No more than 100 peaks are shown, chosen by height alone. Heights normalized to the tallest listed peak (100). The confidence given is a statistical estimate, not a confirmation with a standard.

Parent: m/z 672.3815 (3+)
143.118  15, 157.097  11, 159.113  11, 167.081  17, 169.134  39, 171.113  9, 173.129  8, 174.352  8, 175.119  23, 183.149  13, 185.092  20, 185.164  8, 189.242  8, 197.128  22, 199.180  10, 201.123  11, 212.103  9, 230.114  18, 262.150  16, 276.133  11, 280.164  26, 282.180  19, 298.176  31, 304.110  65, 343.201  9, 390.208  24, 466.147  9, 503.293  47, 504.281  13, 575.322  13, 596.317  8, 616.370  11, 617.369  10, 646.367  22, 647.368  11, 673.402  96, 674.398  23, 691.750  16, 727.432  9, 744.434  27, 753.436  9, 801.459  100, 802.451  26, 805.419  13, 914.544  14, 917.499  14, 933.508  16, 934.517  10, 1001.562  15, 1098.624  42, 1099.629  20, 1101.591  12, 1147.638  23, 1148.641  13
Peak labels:
143.12,internal LG-CO
157.10,internal PS-CO
159.11,a2
167.08,internal PS-H2O
171.11,internal LG
173.13,internal SL-CO
175.12,y1
185.09,internal PS
201.12,internal SL
212.10,internal QT-H2O
230.11,internal QT
262.15,y2
276.13,internal FQ
280.16,internal LPS-H2O
282.18,b3-H2O
298.18,internal LPS
390.21,y3
503.29,y4
575.32,b5
616.37,y5
744.43,y7
801.46,y8
914.54,y9
917.50,b8
1001.56,y10
1098.62,y11
1099.63,y11 isotope
1101.59,b10
Possible identities:
1. VSLFQTQLPSLGAGLLQSR | secure
Monoisotopic mass: 2014.1211 Da
Mass error: +0.8 ppm
Bonds covered: 11 of 18
Species: Bos taurus
Neutral mass: 2014.123 Da

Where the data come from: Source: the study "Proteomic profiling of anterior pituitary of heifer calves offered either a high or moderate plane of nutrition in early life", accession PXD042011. The sample comes from Bos taurus. Recorded for this sample: material: anterior pituitary; time: 21 weeks of age. Digest: trypsin. Fragmentation was carried out by HCD, with Q Exactive HF as the instrument.